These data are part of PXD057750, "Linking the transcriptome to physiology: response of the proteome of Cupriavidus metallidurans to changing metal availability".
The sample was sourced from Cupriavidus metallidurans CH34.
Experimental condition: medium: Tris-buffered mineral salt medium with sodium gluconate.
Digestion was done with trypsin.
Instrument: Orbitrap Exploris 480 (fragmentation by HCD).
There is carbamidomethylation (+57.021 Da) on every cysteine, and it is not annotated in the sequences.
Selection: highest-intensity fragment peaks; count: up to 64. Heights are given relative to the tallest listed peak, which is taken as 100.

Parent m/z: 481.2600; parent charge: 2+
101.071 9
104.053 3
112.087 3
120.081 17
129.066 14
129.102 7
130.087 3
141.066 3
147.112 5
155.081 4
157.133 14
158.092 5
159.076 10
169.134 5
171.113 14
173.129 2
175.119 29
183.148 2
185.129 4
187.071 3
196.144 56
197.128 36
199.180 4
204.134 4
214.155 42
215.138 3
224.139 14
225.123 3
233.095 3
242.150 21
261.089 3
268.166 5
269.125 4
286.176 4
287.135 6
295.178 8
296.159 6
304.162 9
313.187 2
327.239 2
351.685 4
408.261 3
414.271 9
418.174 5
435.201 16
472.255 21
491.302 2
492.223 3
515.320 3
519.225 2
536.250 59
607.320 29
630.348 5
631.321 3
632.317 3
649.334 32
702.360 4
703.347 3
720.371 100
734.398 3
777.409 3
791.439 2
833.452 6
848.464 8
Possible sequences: {"QIALTMER": "99%"}
Formula: C40H72N12O13S; Monoisotopic mass: 960.5063 Da; Precursor mass error: -0.8 ppm; Matched intensity: 68%; Backbone bonds with an ion: 7 of 7; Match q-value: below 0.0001; Species: Cupriavidus metallidurans; Residues the ladder does not order: none
Matched peaks:
m/z 101.07: a1
m/z 104.05: immonium M
m/z 112.09: immonium R-NH3
m/z 157.13: int IA-CO
m/z 158.09: y1-NH3
m/z 175.12: y1
m/z 185.13: int IA
m/z 197.13: int LT-H2O
m/z 214.16: a2
m/z 215.14: int LT
m/z 224.14: b2-H2O
m/z 225.12: b2-NH3
m/z 233.10: int TM
m/z 242.15: b2
m/z 261.09: int ME
m/z 268.17: int ALT-H2O
m/z 286.18: int ALT
m/z 287.14: y2-NH3
m/z 295.18: b3-H2O
m/z 296.16: b3-NH3
m/z 304.16: y2
m/z 313.19: b3
m/z 351.69: y6-H2O²⁺
m/z 408.26: b4-H2O
m/z 418.17: y3-NH3
m/z 435.20: y3
m/z 472.26: p-H2O²⁺
m/z 519.23: y4-NH3
m/z 536.25: y4
m/z 631.32: y5-H2O
m/z 649.33: y5
m/z 702.36: y6-H2O
m/z 703.35: y6-NH3
m/z 720.37: y6
m/z 833.45: y7